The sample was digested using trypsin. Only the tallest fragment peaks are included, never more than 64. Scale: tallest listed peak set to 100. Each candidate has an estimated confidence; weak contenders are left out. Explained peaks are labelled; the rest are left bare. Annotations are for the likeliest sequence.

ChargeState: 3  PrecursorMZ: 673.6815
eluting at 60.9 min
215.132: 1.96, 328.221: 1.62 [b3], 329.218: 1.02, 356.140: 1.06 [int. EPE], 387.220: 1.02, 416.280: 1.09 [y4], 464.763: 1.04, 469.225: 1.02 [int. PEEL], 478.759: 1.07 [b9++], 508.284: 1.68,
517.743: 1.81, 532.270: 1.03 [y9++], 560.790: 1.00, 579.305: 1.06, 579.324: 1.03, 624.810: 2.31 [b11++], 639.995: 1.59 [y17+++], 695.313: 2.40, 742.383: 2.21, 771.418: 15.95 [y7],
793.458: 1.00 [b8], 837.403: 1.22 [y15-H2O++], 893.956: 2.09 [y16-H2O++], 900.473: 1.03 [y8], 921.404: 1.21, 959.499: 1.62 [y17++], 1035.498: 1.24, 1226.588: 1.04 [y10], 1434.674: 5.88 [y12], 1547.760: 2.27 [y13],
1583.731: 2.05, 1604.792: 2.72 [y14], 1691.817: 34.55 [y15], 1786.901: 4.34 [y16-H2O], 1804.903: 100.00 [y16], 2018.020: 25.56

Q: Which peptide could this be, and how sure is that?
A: TILSGIHAYYEPEELVGK - confident, 99%